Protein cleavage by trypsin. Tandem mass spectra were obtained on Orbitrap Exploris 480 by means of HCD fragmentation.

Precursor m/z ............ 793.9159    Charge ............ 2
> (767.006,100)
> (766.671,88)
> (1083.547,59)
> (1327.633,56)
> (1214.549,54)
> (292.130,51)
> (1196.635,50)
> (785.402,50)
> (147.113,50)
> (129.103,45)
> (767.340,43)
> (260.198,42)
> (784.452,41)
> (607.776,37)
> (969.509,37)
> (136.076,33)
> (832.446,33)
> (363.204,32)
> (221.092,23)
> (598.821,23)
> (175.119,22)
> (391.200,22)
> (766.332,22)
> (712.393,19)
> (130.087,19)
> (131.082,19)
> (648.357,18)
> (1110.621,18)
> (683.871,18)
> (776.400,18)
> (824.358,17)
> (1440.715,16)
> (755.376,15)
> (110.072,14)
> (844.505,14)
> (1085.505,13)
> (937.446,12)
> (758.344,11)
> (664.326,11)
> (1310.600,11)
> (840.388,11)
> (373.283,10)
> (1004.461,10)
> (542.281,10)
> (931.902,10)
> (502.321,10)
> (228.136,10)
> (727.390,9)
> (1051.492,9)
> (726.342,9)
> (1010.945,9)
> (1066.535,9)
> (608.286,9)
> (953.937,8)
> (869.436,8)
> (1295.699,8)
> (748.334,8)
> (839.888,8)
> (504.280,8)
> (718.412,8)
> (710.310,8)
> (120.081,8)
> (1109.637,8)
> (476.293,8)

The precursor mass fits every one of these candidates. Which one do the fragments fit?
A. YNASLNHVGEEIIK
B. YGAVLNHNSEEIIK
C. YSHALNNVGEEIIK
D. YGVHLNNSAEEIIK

B. Matched ions (b and y): 11 for A, 27 for B, 11 for C and 13 for D.

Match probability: 99%
Labelled peaks: 110.07 [H immonium], 129.10 [y1-H2O], 130.09 [y1-NH3], 136.08 [Y immonium], 147.11 [y1], 221.09 [b2], 228.14 [int(LN)], 260.20 [y2], 292.13 [b3], 363.20 [a4], 373.28 [y3], 391.20 [b4], 502.32 [y4], 504.28 [b5], 542.28 [y9²⁺], 598.82 [y10²⁺], 607.78 [b11²⁺], 648.36 [y11²⁺], 664.33 [b12²⁺], 683.87 [y12²⁺], 712.39 [y13²⁺], 718.41 [y6], 727.39 [a7], 755.38 [b7], 785.40 [prec-NH3²⁺], 832.45 [y7], 869.44 [b8], 969.51 [y8], 1066.54 [y9-NH3], 1083.55 [y9], 1085.51 [b10], 1196.64 [y10], 1214.55 [b11], 1295.70 [y11], 1310.60 [b12-NH3], 1327.63 [b12], 1440.72 [b13]